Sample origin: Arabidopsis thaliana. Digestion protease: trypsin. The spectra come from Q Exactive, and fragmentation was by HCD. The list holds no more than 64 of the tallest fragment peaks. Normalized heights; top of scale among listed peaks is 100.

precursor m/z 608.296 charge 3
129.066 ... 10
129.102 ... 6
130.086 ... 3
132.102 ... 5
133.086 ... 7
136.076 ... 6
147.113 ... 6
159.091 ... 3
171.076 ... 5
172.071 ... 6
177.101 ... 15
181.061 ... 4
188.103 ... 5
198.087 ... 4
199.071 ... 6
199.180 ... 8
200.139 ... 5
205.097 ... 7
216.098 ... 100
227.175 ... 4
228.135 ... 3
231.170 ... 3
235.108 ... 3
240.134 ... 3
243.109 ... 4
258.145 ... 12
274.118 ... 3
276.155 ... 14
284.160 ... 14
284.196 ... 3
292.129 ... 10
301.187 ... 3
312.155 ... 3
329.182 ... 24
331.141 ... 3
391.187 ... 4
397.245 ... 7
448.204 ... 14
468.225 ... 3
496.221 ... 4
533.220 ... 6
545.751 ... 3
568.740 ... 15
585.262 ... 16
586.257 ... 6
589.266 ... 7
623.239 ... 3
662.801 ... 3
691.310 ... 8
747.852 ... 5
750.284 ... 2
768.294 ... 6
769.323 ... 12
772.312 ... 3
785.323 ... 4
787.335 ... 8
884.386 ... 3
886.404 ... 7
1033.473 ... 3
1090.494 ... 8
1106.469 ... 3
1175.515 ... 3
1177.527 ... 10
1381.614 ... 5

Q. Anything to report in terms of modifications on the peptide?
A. Yes, the peptide has oxidation on W11.

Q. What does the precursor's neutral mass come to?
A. Using (m/z − 1.00728) × 3, the mass is 1821.866 Da.

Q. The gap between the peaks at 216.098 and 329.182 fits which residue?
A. Delta = 113.084; match: leucine or isoleucine (L/I) (residue mass 113.084).

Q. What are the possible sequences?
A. TNILGFSGFVW[+15.9949]HGDEK
Certainty: strong
Alternative assignments: nothing close

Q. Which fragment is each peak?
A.
m/z 147.113: y1
m/z 276.155: y2
m/z 448.204: y4
m/z 585.262: y5
m/z 787.335: y6
m/z 886.404: y7
m/z 1033.473: y8
m/z 1090.494: y9
m/z 545.751: y9 2+
m/z 1177.527: y10
m/z 589.266: y10 2+
m/z 662.801: y11 2+
m/z 1381.614: y12
m/z 691.310: y12 2+
m/z 747.852: y13 2+
m/z 216.098: b2
m/z 329.182: b3
m/z 129.102: y1-H2O
m/z 130.086: y1-NH3
m/z 258.145: y2-H2O
m/z 769.323: y6-H2O
m/z 198.087: b2-H2O
m/z 199.071: b2-NH3
m/z 312.155: b3-NH3
m/z 188.103: a2
m/z 301.187: a3
m/z 177.101: GF-CO internal
m/z 199.180: IL-CO internal
m/z 200.139: NI-CO internal
m/z 205.097: GF internal
m/z 227.175: IL internal
m/z 228.135: NI internal
m/z 235.108: FS internal
m/z 274.118: GFS-H2O internal
m/z 284.196: ILG internal
m/z 292.129: GFS internal
m/z 159.091: imm(W)

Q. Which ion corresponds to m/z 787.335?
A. Identity of m/z 787.335: y6 - the last 6 residues (WHGDEK), charge 1+.

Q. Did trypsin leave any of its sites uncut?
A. No site was missed.

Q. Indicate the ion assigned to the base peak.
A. The ion at m/z 216.098 is b2, corresponding to the first 2 residues (TN), charge 1+.